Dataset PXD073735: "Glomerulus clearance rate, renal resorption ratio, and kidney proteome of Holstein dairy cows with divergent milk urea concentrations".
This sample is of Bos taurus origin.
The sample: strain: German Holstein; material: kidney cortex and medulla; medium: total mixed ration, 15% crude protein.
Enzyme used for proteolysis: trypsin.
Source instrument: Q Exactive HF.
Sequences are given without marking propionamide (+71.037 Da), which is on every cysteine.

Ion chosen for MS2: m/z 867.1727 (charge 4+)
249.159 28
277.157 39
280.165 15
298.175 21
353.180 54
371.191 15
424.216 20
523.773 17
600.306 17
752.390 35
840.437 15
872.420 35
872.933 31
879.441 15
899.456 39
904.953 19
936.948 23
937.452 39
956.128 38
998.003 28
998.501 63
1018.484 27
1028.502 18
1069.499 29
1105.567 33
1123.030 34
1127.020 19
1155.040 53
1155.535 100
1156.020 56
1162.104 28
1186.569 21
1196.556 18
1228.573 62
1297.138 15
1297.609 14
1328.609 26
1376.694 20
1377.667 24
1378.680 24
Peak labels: {"523.77": "y10 2+", "872.42": "y16 2+", "936.95": "y17 2+", "1018.48": "y18 2+", "1155.04": "y21 2+", "1228.57": "y22 2+", "1328.61": "y24 2+", "956.13": "y26 3+", "371.19": "b3", "600.31": "b6", "840.44": "y16-CH4SO 2+", "904.95": "y17-CH4SO 2+", "1123.03": "y21-CH4SO 2+", "353.18": "b3-H2O", "424.22": "b4-H2O", "879.44": "b9-H2O", "280.17": "int PLS-H2O", "298.18": "int PLS", "937.45": "y17 2+ isotope", "1155.54": "y21 2+ isotope"}
Call: ELQAGTPLSLFGDTYESQVM(+15.99)VHGQGSSEGLRR 0.90
Modified residues: oxidation on M20 | Share of listed intensity explained: 53% | Backbone bonds with an ion: 9 of 31 | Source protein: 3-hydroxyanthranilate 3,4-dioxygenase (HAAO, Q0VCA8) | Species: Bos taurus